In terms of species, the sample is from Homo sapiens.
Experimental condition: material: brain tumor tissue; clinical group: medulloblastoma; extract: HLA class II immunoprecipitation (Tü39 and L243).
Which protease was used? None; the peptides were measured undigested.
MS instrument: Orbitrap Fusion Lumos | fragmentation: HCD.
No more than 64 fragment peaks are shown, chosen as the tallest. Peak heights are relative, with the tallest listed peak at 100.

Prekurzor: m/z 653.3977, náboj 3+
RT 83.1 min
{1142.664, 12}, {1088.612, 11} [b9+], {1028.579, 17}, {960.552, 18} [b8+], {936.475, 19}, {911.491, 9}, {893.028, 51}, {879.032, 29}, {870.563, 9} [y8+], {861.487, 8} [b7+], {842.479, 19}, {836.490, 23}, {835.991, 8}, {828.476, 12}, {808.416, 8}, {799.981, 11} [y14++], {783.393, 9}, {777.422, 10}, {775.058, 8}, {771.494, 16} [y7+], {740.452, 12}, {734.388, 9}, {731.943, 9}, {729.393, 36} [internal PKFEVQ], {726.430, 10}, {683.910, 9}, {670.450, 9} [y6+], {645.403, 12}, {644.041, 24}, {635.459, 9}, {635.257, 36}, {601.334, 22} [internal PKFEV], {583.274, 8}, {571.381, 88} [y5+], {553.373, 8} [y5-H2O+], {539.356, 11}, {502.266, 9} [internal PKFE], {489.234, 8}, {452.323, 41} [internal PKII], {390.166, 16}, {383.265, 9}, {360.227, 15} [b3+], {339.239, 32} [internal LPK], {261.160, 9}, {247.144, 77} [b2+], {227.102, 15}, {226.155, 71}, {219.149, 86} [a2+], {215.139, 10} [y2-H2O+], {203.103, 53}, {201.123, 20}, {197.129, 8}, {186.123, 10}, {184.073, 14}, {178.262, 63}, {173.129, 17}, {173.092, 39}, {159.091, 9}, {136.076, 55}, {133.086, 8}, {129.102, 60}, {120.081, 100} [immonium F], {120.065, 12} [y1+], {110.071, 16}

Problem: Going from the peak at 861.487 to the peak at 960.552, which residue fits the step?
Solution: Gap of 99.065 observed, consistent with residue mass 99.068 for valine (V).

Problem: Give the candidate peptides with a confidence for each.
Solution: FVLPKFEVQVTVPKIIT
Estimated probability: 0.99

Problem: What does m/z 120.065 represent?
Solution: m/z 120.065: y1+, the last residue (T), charge 1+.